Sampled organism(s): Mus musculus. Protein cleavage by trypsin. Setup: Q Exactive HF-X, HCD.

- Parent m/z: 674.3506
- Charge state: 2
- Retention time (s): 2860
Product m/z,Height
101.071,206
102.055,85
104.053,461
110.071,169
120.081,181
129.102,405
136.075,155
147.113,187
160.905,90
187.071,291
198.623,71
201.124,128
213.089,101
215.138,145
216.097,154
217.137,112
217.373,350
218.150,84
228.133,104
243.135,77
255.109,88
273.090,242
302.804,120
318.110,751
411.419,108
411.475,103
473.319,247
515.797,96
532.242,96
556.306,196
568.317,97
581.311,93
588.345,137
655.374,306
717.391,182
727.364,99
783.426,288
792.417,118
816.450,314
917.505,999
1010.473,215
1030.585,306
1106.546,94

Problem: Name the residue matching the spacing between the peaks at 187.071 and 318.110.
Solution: A difference of 131.039 is observed; it matches methionine (M), residue mass 131.040.

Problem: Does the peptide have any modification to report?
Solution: None.

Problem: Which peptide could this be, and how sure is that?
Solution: DAMITVEDGIRK
Conf.: very strong, 99%

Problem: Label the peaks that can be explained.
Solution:
147.113 → y1
473.319 → y4
588.345 → y5
717.391 → y6
816.450 → y7
917.505 → y8
1030.585 → y9
515.797 → y9(2+)
581.311 → y10(2+)
187.071 → b2
318.110 → b3
532.242 → b5
129.102 → y1-H2O
201.124 → TV internal
215.138 → IT internal
102.055 → Imm-E
104.053 → Imm-M

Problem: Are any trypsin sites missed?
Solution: Yes; the enzyme missed 1, after R11.

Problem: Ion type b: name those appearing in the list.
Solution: b2, b3 and b5.